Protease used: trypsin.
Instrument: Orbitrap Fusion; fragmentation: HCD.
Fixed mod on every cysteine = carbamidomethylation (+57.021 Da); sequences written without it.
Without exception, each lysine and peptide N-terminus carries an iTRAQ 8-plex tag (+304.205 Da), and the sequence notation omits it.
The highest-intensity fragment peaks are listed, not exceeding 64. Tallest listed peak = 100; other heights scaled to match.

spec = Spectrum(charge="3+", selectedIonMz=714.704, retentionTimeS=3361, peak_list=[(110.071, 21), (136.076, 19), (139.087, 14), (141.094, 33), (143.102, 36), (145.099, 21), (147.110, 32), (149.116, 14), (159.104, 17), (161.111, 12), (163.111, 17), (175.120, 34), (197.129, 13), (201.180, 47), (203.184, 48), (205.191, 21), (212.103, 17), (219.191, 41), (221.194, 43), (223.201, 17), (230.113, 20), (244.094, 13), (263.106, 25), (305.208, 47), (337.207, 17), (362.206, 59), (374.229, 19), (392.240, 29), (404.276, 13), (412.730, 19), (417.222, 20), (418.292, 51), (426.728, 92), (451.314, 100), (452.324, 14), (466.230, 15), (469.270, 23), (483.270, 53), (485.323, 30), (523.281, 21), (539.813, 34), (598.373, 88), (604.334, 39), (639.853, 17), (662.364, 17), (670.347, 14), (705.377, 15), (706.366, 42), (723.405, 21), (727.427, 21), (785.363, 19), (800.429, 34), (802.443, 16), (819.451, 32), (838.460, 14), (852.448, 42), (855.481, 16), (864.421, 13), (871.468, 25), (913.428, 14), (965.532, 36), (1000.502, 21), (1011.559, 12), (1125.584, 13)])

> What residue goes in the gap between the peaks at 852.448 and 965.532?
The separation is 113.084, consistent with leucine or isoleucine (L/I) at residue mass 113.084.

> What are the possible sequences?
1) RFDEILEASDGIM(ox)VAR, probability 0.99

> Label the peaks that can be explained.
175.120: y1, 662.364: y6, 864.421: y8, 723.405: b3, 362.206: b3++, 852.448: b4, 426.728: b4++, 965.532: b5, 483.270: b5++, 539.813: b6++, 604.334: b7++, 639.853: b8++, 800.429: y8-CH4SO, 1000.502: y10-CH4SO